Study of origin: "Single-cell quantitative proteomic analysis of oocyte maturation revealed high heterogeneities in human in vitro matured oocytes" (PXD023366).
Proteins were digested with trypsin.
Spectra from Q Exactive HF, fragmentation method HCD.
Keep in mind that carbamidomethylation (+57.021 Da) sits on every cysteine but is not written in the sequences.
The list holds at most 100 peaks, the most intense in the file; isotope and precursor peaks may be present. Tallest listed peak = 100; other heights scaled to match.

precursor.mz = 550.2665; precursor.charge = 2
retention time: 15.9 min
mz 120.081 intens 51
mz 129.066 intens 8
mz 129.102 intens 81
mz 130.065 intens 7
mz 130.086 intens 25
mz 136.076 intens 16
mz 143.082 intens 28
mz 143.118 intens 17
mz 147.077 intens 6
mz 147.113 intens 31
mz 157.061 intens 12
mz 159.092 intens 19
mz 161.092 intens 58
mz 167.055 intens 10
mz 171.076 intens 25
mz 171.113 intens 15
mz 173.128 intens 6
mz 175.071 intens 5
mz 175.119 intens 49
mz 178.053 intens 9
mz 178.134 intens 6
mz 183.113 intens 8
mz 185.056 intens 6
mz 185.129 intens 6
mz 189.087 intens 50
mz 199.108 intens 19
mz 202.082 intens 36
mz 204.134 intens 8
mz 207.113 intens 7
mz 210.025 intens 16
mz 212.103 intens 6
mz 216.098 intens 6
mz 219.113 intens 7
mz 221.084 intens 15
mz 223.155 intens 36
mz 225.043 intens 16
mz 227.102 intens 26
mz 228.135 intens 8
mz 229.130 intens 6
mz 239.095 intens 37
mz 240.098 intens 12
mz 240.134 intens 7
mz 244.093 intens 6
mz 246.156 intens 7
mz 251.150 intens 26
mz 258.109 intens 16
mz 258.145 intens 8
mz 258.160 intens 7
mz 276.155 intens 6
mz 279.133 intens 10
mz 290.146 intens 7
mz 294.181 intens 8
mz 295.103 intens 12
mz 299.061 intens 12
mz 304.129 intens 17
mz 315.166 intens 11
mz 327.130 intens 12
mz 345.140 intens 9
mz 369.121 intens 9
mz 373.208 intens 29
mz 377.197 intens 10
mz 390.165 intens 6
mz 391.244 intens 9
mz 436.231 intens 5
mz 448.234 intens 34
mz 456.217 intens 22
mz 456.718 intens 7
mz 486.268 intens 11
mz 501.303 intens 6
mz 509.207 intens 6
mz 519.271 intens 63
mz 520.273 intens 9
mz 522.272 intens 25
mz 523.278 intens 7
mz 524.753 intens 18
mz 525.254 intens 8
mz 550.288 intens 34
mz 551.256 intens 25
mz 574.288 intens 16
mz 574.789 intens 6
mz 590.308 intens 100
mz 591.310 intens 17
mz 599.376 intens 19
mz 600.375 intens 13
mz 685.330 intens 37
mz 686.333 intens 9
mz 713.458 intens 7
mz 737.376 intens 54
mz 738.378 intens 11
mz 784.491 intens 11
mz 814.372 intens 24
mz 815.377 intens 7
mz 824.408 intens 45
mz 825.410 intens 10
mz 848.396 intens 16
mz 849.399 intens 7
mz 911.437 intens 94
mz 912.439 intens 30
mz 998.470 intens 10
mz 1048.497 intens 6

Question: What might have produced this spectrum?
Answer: TSSSFAAAMAR (secure, 99%)

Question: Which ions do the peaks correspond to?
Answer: {"175.12": "y1", "246.16": "y2", "377.20": "y3", "448.23": "y4", "519.27": "y5", "590.31": "y6", "737.38": "y7", "824.41": "y8", "911.44": "y9", "998.47": "y10", "189.09": "b2", "229.13": "y2-NH3", "171.08": "b2-H2O", "258.11": "b3-H2O", "345.14": "b4-H2O", "161.09": "a2", "143.08": "internal-AA", "147.08": "internal-SS-CO", "157.06": "internal-SS-H2O", "175.07": "internal-SS", "219.11": "internal-FA", "120.08": "Imm-F", "520.27": "y5 M+1", "591.31": "y6 M+1", "738.38": "y7 M+1", "825.41": "y8 M+1", "912.44": "y9 M+1"}